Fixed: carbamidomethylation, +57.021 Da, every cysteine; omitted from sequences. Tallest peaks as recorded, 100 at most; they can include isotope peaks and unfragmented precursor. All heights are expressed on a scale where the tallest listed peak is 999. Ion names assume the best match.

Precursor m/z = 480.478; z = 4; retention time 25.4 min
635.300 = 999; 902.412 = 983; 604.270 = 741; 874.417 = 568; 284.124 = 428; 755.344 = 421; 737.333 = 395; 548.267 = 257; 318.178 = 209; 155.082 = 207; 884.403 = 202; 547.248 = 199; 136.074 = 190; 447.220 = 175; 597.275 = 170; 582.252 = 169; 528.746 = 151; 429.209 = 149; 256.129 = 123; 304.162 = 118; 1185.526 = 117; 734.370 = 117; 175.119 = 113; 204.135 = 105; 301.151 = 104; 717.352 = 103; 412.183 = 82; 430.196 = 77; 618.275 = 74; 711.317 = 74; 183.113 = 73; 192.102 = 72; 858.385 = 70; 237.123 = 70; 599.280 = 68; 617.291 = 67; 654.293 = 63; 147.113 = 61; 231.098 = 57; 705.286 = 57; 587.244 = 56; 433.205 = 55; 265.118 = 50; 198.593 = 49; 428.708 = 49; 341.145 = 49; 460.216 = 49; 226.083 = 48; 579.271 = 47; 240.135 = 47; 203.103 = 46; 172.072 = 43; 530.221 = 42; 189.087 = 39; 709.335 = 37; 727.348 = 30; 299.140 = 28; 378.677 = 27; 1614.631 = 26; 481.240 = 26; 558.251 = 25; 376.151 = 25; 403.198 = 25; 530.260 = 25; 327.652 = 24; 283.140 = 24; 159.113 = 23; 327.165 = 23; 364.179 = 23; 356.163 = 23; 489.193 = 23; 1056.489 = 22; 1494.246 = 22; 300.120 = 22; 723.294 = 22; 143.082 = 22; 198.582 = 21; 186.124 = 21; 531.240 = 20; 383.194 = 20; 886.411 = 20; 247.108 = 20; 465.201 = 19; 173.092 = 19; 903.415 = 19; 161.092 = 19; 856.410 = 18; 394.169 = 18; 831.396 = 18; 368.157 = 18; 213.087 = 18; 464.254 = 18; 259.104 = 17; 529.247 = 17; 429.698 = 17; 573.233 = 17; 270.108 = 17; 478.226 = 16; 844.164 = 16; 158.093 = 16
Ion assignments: 635.300 -> y6, 902.412 -> b8, 874.417 -> a8, 284.124 -> int(PGE), 755.344 -> b7, 737.333 -> b7-18, 548.267 -> y5, 318.178 -> y3, 155.082 -> int(PG), 884.403 -> b8-18, 447.220 -> y4, 597.275 -> b5, 528.746 -> b10^2+, 429.209 -> y4-18, 1185.526 -> b11, 734.370 -> y7, 204.135 -> y2, 301.151 -> y3-17, 430.196 -> y4-17, 618.275 -> y6-17, 858.385 -> b16^2+, 617.291 -> y6-18, 654.293 -> b6, 147.113 -> y1, 231.098 -> int(TE), 460.216 -> b4, 203.103 -> int(TE-28), 172.072 -> int(NG), 189.087 -> int(ST), 727.348 -> a7, 299.140 -> b5^2+, 403.198 -> int(GTFP), 530.260 -> y5-18, 327.652 -> b6^2+, 1056.489 -> b10, 186.124 -> y2-18, 531.240 -> y5-17, 383.194 -> int(PGEV), 903.415 -> b8 isotope, 161.092 -> int(ST-28), 213.087 -> int(TE-18), 529.247 -> b10^2+ isotope
Interpretation: RDSTHGTFPGEVSTENGK
Certainty: secure
Mods: none | Calculated monoisotopic mass: 1917.8817 Da | Explained intensity: 66% | Stretches of unproven order: R1-T4, P9-G10

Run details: Species of origin: Schistosoma mansoni. Recorded for this sample: material: esophageal fragment; time: adult, 45 days after mouse infection. Enzyme: trypsin.